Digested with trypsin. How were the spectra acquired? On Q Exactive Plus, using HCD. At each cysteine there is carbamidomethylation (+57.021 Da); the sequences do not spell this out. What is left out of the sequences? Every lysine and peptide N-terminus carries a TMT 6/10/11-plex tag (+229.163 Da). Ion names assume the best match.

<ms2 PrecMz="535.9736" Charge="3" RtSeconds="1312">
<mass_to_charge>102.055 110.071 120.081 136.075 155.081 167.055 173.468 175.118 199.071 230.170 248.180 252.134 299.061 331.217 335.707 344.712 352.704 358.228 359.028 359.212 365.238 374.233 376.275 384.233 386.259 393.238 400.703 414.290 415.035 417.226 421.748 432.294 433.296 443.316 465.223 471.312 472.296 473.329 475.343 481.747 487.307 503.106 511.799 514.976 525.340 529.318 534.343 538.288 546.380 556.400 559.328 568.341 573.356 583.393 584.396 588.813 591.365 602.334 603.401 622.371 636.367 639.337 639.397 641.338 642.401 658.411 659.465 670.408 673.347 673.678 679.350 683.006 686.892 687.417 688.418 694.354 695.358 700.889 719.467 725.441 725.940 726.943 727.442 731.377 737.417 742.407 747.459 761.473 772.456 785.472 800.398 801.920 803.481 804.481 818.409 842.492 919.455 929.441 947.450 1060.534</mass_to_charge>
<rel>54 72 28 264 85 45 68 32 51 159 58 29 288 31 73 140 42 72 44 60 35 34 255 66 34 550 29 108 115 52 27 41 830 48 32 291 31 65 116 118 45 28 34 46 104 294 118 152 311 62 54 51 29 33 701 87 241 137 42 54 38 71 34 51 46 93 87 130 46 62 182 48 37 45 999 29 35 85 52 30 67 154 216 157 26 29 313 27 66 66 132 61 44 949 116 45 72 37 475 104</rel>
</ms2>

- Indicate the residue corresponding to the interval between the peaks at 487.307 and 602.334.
  That is a gap of 115.027, so it matches aspartate (D) (residue mass 115.027).

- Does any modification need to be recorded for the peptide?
  No, none.

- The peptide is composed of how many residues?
  Residues: 11.

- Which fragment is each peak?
  y1 +K 376.275 | y2 +G 433.296 | y3 +L 546.380 | y4 +L 659.465 | b2 +GV 386.259 | b3 +T 487.307 | b4 +D 602.334 | b5 +E 731.377 | b6 +S 818.409 | b7 +E 947.450 | b8 +L 1060.534 | b6-H2O 800.398 | b7-H2O 929.441 | a7 919.455 | immonium E 102.055 | intact tag 230.170

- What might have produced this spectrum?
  {"GVTDESELLGK": 0.99}

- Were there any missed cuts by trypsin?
  No, none.

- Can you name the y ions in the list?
  y1, y2, y3 and y4.